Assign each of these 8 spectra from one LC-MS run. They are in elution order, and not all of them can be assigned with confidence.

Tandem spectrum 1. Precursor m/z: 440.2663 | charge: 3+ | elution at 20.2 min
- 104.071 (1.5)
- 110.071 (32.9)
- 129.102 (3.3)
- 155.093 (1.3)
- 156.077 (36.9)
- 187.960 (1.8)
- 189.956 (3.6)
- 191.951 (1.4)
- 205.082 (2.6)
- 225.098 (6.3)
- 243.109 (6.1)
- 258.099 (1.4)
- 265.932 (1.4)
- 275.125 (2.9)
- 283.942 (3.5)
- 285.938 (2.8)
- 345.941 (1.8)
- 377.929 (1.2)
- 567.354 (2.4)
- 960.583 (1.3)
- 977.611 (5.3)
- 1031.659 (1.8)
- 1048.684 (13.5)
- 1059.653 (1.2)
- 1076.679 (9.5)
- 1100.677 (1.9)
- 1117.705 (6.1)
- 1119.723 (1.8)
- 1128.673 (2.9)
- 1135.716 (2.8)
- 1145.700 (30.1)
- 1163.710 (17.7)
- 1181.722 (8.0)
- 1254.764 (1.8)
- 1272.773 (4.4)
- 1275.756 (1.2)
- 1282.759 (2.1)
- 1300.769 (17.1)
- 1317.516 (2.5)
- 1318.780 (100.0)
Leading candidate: KTRKLRGHVSH
ID confidence: 0.85
Alternative assignments: none close
Explained intensity: 76%; Source protein: Large ribosomal subunit protein uL15 (RPL27A, P46776); Protein positions: 7-17; Protein's organism: Homo sapiens
Fragment ions: 156.077: y1+ | 243.109: y2+ | 977.611: b8+ | 1076.679: b9+ | 1163.710: b10+ | 225.098: y2-H2O+ | 960.583: b8-NH3+ | 1059.653: b9-NH3+ | 1145.700: b10-H2O+ | 1048.684: a9+ | 1135.716: a10+ | 1318.780: prec+ | 110.071: H immonium

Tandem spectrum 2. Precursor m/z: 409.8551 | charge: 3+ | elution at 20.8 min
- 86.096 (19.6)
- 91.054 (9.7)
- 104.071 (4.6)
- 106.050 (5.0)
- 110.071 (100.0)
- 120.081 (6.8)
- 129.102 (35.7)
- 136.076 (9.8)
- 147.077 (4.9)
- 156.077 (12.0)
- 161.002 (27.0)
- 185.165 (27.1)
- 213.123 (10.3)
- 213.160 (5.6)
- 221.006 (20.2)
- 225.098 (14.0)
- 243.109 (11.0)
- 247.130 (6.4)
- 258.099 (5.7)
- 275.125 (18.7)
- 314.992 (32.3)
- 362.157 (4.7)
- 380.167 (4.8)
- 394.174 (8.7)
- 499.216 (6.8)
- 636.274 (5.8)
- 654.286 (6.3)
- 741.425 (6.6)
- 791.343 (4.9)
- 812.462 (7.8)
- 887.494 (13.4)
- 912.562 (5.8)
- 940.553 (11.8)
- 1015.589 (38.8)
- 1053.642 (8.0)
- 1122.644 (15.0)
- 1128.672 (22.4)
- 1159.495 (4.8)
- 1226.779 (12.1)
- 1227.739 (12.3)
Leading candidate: unassigned

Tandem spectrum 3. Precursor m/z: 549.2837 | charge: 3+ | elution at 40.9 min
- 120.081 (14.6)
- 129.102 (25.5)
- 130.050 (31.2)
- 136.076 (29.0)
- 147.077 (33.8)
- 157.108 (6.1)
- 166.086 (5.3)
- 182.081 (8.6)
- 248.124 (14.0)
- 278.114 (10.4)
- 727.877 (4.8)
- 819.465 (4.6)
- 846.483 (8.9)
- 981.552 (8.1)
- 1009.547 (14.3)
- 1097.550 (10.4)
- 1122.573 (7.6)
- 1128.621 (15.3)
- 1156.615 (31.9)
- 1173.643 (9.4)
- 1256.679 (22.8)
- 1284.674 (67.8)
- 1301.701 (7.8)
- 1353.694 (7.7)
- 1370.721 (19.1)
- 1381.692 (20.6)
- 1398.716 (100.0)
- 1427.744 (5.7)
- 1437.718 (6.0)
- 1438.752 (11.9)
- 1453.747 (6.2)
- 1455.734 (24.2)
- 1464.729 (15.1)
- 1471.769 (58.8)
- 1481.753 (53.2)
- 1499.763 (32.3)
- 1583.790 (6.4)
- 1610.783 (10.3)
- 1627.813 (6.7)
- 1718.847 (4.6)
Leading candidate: RPLWRHYFQNTQ
ID confidence: 0.98
Alternative assignments: none close
Explained intensity: 74%
Fragment ions: 147.077: y1+ | 248.124: y2+ | 846.483: b6+ | 1009.547: b7+ | 1156.615: b8+ | 1284.674: b9+ | 1398.716: b10+ | 1499.763: b11+ | 130.050: y1-NH3+ | 1381.692: b10-NH3+ | 1481.753: b11-H2O+ | 981.552: a7+ | 1128.621: a8+ | 1256.679: a9+ | 1370.721: a10+ | 1471.769: a11+ | 120.081: F immonium | 136.076: Y immonium

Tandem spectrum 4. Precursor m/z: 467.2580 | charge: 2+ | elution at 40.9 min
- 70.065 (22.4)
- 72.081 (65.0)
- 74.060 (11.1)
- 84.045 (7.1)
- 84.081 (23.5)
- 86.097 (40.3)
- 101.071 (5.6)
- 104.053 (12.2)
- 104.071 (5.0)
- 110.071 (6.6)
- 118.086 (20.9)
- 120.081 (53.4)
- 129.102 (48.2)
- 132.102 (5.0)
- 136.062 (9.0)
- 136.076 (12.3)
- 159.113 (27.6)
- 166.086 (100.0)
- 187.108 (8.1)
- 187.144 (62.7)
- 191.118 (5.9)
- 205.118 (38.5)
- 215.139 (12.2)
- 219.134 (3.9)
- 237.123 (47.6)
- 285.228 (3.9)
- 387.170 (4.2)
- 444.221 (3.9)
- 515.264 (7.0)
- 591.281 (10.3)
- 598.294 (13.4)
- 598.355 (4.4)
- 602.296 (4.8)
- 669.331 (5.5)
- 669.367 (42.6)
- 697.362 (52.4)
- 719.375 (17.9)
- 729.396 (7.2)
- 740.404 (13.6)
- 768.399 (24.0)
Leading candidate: TLKPGTMSV
ID confidence: 0.90
Alternative assignments: none close
Explained intensity: 42%; Source protein: Tyrosine-protein kinase Lyn (LYN, P07948); Protein positions: 276-284; Protein's organism: Homo sapiens
Fragment ions: 118.086: y1+ | 205.118: y2+ | 591.281: y6+ | 719.375: y7+ | 215.139: b2+ | 598.355: b6+ | 729.396: b7+ | 187.108: y2-H2O+ | 74.060: a1+ | 187.144: a2+ | 387.170: int PGTM | 70.065: P immonium | 72.081: V immonium | 84.081: K-NH3 immonium | 86.097: L/I immonium | 104.053: M immonium

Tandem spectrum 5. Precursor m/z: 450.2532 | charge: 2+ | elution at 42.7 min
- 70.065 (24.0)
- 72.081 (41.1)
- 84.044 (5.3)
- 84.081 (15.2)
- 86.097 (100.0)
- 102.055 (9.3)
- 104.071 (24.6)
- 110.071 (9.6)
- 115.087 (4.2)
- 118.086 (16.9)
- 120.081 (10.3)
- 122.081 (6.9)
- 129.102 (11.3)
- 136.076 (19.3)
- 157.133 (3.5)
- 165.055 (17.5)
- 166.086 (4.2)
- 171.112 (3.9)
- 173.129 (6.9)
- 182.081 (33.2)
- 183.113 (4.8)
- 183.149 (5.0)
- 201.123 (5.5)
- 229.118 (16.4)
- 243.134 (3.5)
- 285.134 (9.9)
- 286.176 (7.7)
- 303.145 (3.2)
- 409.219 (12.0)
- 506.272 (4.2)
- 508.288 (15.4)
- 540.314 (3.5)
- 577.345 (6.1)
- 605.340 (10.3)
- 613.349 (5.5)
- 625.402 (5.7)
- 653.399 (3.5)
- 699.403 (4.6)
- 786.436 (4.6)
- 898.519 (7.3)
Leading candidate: VTHAVPIY
ID confidence: 0.90
Alternative assignments: none close
Explained intensity: 58%
Fragment ions: 182.081: y1+ | 201.123: b2+ | 409.219: b4+ | 508.288: b5+ | 605.340: b6+ | 183.113: b2-H2O+ | 173.129: a2+ | 577.345: a6+ | 171.112: int AV | 70.065: P immonium | 72.081: V immonium | 86.097: L/I immonium | 110.071: H immonium | 136.076: Y immonium
Probable co-eluting peptide: LSKGPGLEV, charge 2, m/z 450.26; its peaks: 118.086: y1+ | 540.314: b6+ | 653.399: b7+ | 699.403: y7+ | 786.436: y8+

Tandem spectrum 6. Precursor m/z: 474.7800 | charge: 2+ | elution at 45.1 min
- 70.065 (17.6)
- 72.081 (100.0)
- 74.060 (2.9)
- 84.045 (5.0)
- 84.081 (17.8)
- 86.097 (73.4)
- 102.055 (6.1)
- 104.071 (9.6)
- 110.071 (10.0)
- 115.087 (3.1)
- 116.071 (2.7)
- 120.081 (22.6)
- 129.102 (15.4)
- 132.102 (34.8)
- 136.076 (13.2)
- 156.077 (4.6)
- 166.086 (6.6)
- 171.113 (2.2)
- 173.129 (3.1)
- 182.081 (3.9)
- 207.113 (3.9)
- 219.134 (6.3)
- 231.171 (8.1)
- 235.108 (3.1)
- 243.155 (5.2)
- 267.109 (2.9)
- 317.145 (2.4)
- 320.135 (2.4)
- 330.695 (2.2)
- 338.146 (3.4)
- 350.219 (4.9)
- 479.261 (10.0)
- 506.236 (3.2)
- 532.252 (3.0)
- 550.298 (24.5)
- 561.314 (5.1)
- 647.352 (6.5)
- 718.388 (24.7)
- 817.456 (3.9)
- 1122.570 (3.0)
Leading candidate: VIHEAPAVL
ID confidence: 0.95
Alternative assignments: none close
Explained intensity: 70%; Source protein: NF-kappa-B inhibitor epsilon (NFKBIE, O00221); Protein positions: 267-275; Protein's organism: Homo sapiens
Fragment ions: 132.102: y1+ | 231.171: y2+ | 350.219: b3+ | 479.261: b4+ | 550.298: b5+ | 647.352: b6+ | 718.388: b7+ | 817.456: b8+ | 171.113: int AV | 267.109: int HE | 320.135: int HEA-H2O | 338.146: int HEA | 70.065: P immonium | 72.081: V immonium | 84.045: E-H2O immonium | 86.097: L/I immonium | 102.055: E immonium | 110.071: H immonium

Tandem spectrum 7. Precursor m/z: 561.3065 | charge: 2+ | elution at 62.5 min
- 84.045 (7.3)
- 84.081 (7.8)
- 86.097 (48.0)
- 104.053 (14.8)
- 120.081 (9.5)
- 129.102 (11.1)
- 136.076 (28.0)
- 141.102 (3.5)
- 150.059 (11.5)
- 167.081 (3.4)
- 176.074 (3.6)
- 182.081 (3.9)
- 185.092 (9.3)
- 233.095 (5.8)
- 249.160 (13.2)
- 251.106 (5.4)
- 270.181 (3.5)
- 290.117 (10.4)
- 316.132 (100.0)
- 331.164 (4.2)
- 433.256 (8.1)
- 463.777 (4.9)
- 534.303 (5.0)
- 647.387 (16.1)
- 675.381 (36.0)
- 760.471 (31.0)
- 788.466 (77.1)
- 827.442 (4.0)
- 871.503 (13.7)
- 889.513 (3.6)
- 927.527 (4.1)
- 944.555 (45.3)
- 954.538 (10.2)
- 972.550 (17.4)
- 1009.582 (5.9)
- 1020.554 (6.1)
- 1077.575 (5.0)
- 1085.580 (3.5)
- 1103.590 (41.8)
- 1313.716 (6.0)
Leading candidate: TMLAVKNITM
ID confidence: 0.70
Alternative assignments: none close
Fragment ions: 150.059: y1+ | 251.106: y2+ | 889.513: y8+ | 1020.554: y9+ | 233.095: b2+ | 871.503: b8+ | 972.550: b9+ | 954.538: b9-H2O+ | 944.555: a9+ | 84.081: K-NH3 immonium | 86.097: L/I immonium | 104.053: M immonium

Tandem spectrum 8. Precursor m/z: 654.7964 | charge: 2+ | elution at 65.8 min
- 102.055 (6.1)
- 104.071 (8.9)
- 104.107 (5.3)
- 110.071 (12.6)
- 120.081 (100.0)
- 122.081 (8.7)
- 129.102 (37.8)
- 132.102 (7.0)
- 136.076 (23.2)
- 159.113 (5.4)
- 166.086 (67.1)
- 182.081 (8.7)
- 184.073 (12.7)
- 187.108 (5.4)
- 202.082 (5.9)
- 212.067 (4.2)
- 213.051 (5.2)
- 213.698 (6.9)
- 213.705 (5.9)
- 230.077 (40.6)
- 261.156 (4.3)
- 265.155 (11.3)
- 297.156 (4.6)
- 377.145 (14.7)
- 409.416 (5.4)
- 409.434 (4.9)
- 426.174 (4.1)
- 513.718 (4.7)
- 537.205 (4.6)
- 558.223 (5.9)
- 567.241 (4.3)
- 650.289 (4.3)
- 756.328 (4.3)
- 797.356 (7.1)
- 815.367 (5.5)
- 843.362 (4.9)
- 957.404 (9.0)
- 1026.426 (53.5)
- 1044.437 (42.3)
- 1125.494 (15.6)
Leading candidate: DNFLEHSNSVF
ID confidence: 0.99
Alternative assignments: none close
Explained intensity: 71%; Source protein: TOM1-like protein 1 (TOM1L1, O75674); Protein positions: 393-403; Protein's organism: Homo sapiens
Fragment ions: 166.086: y1+ | 265.155: y2+ | 230.077: b2+ | 377.145: b3+ | 756.328: b6+ | 843.362: b7+ | 957.404: b8+ | 1044.437: b9+ | 212.067: b2-H2O+ | 213.051: b2-NH3+ | 1026.426: b9-H2O+ | 513.718: b9-H2O++ | 1125.494: b10-H2O+ | 202.082: a2+ | 815.367: a7+ | 159.113: int SV-CO | 187.108: int SV | 426.174: int HSNS | 102.055: E immonium | 110.071: H immonium | 120.081: F immonium

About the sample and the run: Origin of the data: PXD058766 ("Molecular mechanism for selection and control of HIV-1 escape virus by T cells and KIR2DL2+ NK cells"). Species listed for the study: Homo sapiens and Human immunodeficiency virus 1. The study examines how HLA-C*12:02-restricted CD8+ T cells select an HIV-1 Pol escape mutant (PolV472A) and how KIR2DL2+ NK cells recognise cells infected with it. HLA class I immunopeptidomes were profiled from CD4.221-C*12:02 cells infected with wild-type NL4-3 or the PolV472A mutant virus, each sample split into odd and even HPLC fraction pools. Which protease was used? None; the peptides were measured undigested. Spectrometer: Q Exactive HF.